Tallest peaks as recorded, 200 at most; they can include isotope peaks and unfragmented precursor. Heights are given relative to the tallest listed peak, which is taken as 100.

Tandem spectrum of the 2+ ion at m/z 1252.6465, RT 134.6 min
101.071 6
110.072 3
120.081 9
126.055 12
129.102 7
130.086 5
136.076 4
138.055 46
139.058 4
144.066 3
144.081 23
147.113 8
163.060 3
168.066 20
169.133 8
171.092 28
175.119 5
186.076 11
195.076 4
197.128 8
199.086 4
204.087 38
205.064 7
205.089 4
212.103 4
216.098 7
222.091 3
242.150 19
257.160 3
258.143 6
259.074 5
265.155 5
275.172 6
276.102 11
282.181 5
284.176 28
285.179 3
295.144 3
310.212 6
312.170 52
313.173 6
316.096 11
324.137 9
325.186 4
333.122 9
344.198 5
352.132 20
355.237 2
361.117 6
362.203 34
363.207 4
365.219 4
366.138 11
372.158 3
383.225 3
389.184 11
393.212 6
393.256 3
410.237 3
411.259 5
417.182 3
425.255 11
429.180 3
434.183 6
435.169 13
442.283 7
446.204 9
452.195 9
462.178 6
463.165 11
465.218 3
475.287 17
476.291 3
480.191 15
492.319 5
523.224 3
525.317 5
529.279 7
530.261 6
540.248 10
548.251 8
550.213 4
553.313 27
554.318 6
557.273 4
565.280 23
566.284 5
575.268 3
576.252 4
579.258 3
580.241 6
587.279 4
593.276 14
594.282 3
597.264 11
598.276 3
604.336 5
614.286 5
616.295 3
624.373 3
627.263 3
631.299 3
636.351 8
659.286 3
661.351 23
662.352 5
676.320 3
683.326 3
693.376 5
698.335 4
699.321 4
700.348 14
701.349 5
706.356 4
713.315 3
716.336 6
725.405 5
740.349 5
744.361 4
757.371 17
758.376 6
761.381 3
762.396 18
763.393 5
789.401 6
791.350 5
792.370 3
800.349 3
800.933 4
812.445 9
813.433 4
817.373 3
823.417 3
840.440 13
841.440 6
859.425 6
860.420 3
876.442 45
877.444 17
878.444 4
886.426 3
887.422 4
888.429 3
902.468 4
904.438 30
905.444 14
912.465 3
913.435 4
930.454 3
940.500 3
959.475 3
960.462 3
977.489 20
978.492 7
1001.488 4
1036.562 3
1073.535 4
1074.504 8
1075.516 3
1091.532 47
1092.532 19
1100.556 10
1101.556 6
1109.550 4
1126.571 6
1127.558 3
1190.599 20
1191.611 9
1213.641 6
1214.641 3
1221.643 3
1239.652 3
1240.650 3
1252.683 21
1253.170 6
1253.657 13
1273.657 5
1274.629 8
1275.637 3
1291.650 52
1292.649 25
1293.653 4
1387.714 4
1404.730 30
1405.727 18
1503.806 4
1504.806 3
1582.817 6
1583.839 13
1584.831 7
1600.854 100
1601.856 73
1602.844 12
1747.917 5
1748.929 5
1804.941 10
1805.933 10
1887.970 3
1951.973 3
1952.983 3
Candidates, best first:
* (fo)-WILQMGFPVITVNTNTGEISQK - medium
Interpreted peaks: 147.11 (y_1) | 275.17 (y_2) | 362.20 (y_3) | 475.29 (y_4) | 661.35 (y_6) | 762.40 (y_7) | 876.44 (y_8) | 977.49 (y_9) | 1091.53 (y_10) | 1190.60 (y_11) | 1291.65 (y_12) | 1404.73 (y_13) | 1503.81 (y_14) | 1600.85 (y_15) | 800.93 (y_15 2+) | 1747.92 (y_16) | 1804.94 (y_17) | 700.35 (b_5) | 757.37 (b_6) | 904.44 (b_7) | 1001.49 (b_8) | 1100.56 (b_9) | 1213.64 (b_10) | 129.10 (y_1-H2O) | 130.09 (y_1-NH3) | 257.16 (y_2-H2O) | 258.14 (y_2-NH3) | 959.48 (y_9-H2O) | 960.46 (y_9-NH3) | 1074.50 (y_10-NH3) | 1274.63 (y_12-NH3) | 1387.71 (y_13-NH3) | 1583.84 (y_15-NH3) | 683.33 (b_5-NH3) | 740.35 (b_6-NH3) | 886.43 (b_7-H2O) | 169.13 (internal PV-CO) | 197.13 (internal PV) | 216.10 (internal NT) | 242.15 (internal LQ) | 310.21 (internal PVI) | 344.20 (internal FPV) | 355.24 (internal ILQ) | 411.26 (internal PVIT) | 624.37 (internal PVITVN) | 101.07 (imm(Q)) | 120.08 (imm(F)) | 363.21 (y_3 isotope) | 476.29 (y_4 isotope) | 662.35 (y_6 isotope) | 701.35 (b_5 isotope) | 758.38 (b_6 isotope) | 877.44 (y_8 isotope) | 878.44 (y_8 2nd isotope) | 905.44 (b_7 isotope) | 978.49 (y_9 isotope) | 1075.52 (y_10-NH3 isotope) | 1092.53 (y_10 isotope) | 1101.56 (b_9 isotope) | 1191.61 (y_11 isotope) | 1214.64 (b_10 isotope) | 1275.64 (y_12-NH3 isotope) | 1292.65 (y_12 isotope) | 1293.65 (y_12 2nd isotope) | 1405.73 (y_13 isotope) | 1504.81 (y_14 isotope) | 1584.83 (y_15-NH3 isotope) | 1601.86 (y_15 isotope) | 1748.93 (y_16 isotope) | 1805.93 (y_17 isotope)

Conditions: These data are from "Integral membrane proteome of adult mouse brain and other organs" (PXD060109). Sample organism: Mus musculus. Conditions of this sample: genotype: wild type; material: kidney; extract: integral membrane fraction (carbonate-extracted); time: adult. Enzyme used for proteolysis: trypsin.